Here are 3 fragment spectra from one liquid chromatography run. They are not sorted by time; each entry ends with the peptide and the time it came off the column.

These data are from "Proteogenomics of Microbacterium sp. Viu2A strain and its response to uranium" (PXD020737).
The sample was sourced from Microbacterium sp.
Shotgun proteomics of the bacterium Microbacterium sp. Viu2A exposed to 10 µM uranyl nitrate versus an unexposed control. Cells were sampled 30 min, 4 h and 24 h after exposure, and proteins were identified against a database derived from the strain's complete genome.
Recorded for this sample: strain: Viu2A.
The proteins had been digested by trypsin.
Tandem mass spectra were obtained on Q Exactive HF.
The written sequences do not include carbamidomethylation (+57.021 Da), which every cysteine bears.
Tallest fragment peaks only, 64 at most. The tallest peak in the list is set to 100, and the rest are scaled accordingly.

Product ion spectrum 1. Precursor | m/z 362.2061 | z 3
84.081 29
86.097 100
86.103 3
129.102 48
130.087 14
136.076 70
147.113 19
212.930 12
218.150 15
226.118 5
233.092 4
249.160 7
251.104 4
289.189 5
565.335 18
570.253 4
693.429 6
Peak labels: 84.081 [imm K-NH3]; 86.097 [imm L/I]; 129.102 [y1-H2O]; 130.087 [y1-NH3]; 136.076 [imm Y]; 147.113 [y1]; 218.150 [y2]; 249.160 [a2]; 289.189 [y3]; 565.335 [y5]; 570.253 [internal-YDKY]; 693.429 [y6]
Leading candidate: IYDKYLAAK
Match confidence: 99%
Recorded at 36.0 min

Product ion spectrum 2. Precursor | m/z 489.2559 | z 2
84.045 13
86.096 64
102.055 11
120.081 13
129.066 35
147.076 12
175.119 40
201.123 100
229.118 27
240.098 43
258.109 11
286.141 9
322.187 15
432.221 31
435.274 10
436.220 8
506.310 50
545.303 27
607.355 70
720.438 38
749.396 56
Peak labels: 84.045 [imm E-H2O]; 86.096 [imm L/I]; 102.055 [imm E]; 120.081 [imm F]; 129.066 [internal-GA]; 175.119 [y1]; 201.123 [a2]; 229.118 [b2]; 240.098 [internal-GAE-H2O]; 258.109 [internal-GAE]; 286.141 [b3]; 432.221 [y4]; 545.303 [y5]; 749.396 [y7]
Leading candidate: DLGFLGAER
Match confidence: 99%
Recorded at 76.5 min

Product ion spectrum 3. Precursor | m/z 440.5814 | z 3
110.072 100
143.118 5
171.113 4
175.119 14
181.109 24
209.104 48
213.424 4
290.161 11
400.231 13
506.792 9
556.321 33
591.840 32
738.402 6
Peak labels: 110.072 [imm H]; 143.118 [internal-AV-CO]; 171.113 [internal-AV]; 175.119 [y1]; 181.109 [a2]; 209.104 [b2]; 290.161 [b3-H2O]; 400.231 [y4]; 506.792 [y10(2+)]; 591.840 [y12(2+)]; 738.402 [y7-NH3]
Leading candidate: HAVASVAQRPGAR
Match confidence: 99%
Recorded at 14.1 min